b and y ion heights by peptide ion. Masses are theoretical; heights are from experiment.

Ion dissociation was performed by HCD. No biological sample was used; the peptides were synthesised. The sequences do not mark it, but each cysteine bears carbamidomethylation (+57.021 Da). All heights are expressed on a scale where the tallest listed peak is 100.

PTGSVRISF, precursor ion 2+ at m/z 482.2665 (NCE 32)
[166.086, 4] y1
[199.108, 12] b2
[253.118, 3] y2
[299.669, 2] b6++
[399.727, 1] b8++
[522.303, 3] y4
[598.331, 2] b6
[621.372, 4] y5
[708.404, 7] y6
[765.425, 77] y7
[866.473, 100] y8

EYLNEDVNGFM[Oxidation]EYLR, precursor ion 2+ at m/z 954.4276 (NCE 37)
[175.119, 62] y1
[288.203, 26] y2
[293.113, 100] b2
[406.197, 10] b3
[451.266, 45] y3
[520.240, 4] b4
[580.309, 29] y4
[649.283, 3] b5
[727.344, 13] y5
[764.310, 1] b6
[874.413, 7] y6
[931.434, 24] y7
[1045.477, 27] y8
[1144.546, 12] y9
[1259.573, 12] y10
[1388.615, 4] y11
[1502.658, 4] y12

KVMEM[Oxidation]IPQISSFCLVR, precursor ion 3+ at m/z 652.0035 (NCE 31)
[175.119, 9] y1
[274.155, 1] y4++
[274.187, 5] y2
[318.148, 5] b5++
[347.689, 4] y5++
[359.211, 2] b3
[387.271, 5] y3
[391.205, 1] y6++
[423.217, 4] b7++
[434.721, 1] y7++
[487.246, 7] b8++
[488.254, 4] b4
[543.788, 2] b9++
[547.302, 19] y4
[587.304, 2] b10++
[603.819, 19] y10++
[635.289, 15] b5
[694.370, 18] y5
[748.373, 76] b6
[781.403, 39] y6
[845.426, 3] b7
[868.435, 100] y7
[973.485, 45] b8
[981.519, 39] y8
[1086.569, 5] b9
[1109.577, 7] y9
[1206.630, 8] y10

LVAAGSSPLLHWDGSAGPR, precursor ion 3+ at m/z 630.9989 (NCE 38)
[175.119, 8] y1
[213.160, 63] b2
[272.172, 2] y2
[284.197, 20] b3
[329.193, 6] y3
[400.230, 4] y4
[487.262, 4] y5
[491.728, 34] y9++
[544.284, 74] y6
[548.270, 10] y10++
[604.812, 2] y11++
[653.339, 34] y12++
[659.311, 38] y7
[696.855, 9] y13++
[740.371, 2] y14++
[768.881, 10] y15++
[804.400, 9] y16++
[839.918, 9] y17++
[845.390, 93] y8
[982.449, 100] y9
[1095.533, 32] y10
[1208.617, 10] y11
[1305.670, 25] y12
[1392.702, 2] y13

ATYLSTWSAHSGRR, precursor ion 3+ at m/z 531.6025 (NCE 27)
[173.092, 13] b2
[175.119, 2] y1
[336.155, 5] b3
[385.704, 1] y7++
[449.239, 1] b4
[478.744, 5] y8++
[529.268, 12] y9++
[572.784, 94] y10++
[629.326, 70] y11++
[710.858, 100] y12++
[761.381, 10] y13++

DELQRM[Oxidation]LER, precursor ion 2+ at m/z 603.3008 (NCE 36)
[175.119, 100] y1
[245.077, 66] b2
[304.162, 10] y2
[321.664, 2] b5++
[358.161, 12] b3
[417.246, 16] y3
[481.266, 14] y7++
[486.219, 2] b4
[545.787, 24] y8++
[564.281, 5] y4
[642.321, 14] b5
[789.356, 3] b6
[902.440, 2] b7
[1031.483, 7] b8

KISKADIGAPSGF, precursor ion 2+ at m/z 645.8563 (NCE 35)
[166.086, 35] y1
[223.108, 20] y2
[242.186, 6] b2
[310.140, 18] y3
[322.192, 2] b6++
[329.218, 4] b3
[407.193, 100] y4
[442.764, 4] b9++
[478.230, 6] y5
[491.290, 4] b10++
[528.350, 4] b5
[534.806, 2] b11++
[535.251, 1] y6
[563.317, 2] b12++
[648.335, 1] y7
[756.461, 9] b7
[813.483, 5] b8
[884.520, 40] b9
[1049.526, 8] y11
[1068.605, 2] b11
[1125.626, 1] b12
[1162.610, 2] y12

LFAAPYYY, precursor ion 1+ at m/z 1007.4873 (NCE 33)
[182.081, 5] y1
[261.160, 77] b2
[332.197, 92] b3
[345.145, 100] y2
[403.234, 9] b4
[500.287, 6] b5
[508.208, 13] y3
[605.261, 85] y4
[663.350, 5] b6
[676.298, 11] y5
[826.413, 3] b7

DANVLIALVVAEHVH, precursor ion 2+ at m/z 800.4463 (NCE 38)
[156.077, 17] y1
[187.071, 28] b2
[255.145, 12] y2
[301.114, 100] b3
[392.204, 28] y3
[400.183, 60] b4
[513.267, 18] b5
[521.247, 9] y4
[592.284, 14] y5
[626.351, 4] b6
[691.352, 11] y6
[697.388, 5] b7
[790.421, 8] y7
[810.472, 2] b8
[903.505, 7] y8
[974.542, 14] y9
[1087.626, 9] y10
[1200.710, 7] y11

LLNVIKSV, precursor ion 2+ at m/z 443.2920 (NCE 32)
[118.086, 6] y1
[205.118, 16] y2
[227.175, 57] b2
[333.213, 100] y3
[341.218, 30] b3
[386.750, 3] y7++
[440.287, 16] b4
[446.297, 53] y4
[545.366, 20] y5
[553.371, 2] b5
[659.409, 94] y6
[768.498, 3] b7
[772.493, 20] y7

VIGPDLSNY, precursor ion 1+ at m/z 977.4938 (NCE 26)
[482.261, 16] b5
[595.345, 27] b6
[682.377, 11] b7
[708.320, 29] y6
[765.341, 100] y7
[796.420, 21] b8
[878.425, 12] y8

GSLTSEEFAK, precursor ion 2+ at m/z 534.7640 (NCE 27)
[145.061, 8] b2
[147.113, 5] y1
[218.150, 5] y2
[258.145, 8] b3
[359.193, 13] b4
[365.218, 5] y3
[406.195, 3] y7++
[462.737, 12] y8++
[494.261, 6] y4
[623.304, 13] y5
[710.336, 67] y6
[811.383, 100] y7
[924.467, 14] y8

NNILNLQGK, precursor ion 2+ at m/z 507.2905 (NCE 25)
[147.113, 2] y1
[204.134, 16] y2
[229.093, 74] b2
[332.193, 9] y3
[342.177, 39] b3
[393.248, 2] y7++
[445.277, 10] y4
[450.269, 2] y8++
[455.261, 5] b4
[559.320, 40] y5
[569.304, 1] b5
[672.404, 100] y6
[682.388, 5] b6
[785.488, 39] y7
[899.531, 2] y8

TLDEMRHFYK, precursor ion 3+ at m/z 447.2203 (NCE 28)
[147.113, 11] y1
[215.139, 7] b2
[310.176, 11] y2
[441.226, 11] y6++
[457.245, 4] y3
[505.747, 13] y7++
[563.261, 100] y8++
[594.303, 2] y4
[619.803, 36] y9++
[750.405, 1] y5
[881.445, 2] y6
[883.409, 1] b7